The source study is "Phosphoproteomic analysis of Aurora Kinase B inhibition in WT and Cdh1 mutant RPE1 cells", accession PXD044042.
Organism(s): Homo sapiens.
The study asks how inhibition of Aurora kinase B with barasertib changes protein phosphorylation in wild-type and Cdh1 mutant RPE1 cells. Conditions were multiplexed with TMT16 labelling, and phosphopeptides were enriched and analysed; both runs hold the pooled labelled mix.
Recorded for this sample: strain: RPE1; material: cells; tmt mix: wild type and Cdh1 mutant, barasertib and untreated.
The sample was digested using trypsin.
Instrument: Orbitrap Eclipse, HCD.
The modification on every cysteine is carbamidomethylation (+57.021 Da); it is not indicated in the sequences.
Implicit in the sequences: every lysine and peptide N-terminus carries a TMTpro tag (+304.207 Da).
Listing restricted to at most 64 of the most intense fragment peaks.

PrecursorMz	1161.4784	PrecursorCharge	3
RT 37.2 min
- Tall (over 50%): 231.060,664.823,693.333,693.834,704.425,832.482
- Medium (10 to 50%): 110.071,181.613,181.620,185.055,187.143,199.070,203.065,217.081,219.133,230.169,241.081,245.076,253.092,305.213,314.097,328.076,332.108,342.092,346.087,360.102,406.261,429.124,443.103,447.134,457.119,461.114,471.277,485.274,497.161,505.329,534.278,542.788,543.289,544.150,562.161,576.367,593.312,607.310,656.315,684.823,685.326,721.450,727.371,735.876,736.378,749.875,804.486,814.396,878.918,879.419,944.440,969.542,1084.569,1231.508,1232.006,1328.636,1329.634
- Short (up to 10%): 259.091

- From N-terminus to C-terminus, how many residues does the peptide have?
  It has 28 residues.

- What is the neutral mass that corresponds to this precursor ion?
  That works out to 3481.413 Da: (m/z − 1.00728) × 3.

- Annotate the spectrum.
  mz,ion
219.13,y2 +IS
406.26,b1 +T
505.33,b2 +V
576.37,b3 +A
704.43,b4 +Q
832.48,b5 +Q
969.54,b6 +H
485.27,b6++
1084.57,b7 +D
542.79,b7++
607.31,b8++ +E
1328.64,b9 +D
664.82,b9++
693.33,b10++ +G
749.88,b11++ +I
814.40,b12++ +E
878.92,b13++ +E
534.28,b7-NH3++
656.32,b9-NH3++
684.82,b10-NH3++
804.49,a5
199.07,int(DT-H2O)
203.07,int(DD-CO)
217.08,int(DT)
231.06,int(DD)
241.08,int(EE-H2O)
245.08,int(DE)
253.09,int(HD)
259.09,int(EE)
314.10,int(DDT-H2O)
332.11,int(DDT)
342.09,int(DED-H2O)
346.09,int(DDD)
360.10,int(DED)
447.13,int(DDDT)
461.11,int(DDDD)
497.16,int(HDED)
110.07,imm. H
305.21,intact tag
543.29,b7++ M+1
685.33,b10-NH3++ M+1
693.83,b10++ M+1
879.42,b13++ M+1
1329.63,b9 M+1

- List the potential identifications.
  1. TVAQQHDEDGIEEEDDDDDEIDDDDTIS (confidence 99%)

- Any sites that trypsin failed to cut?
  Count: 0.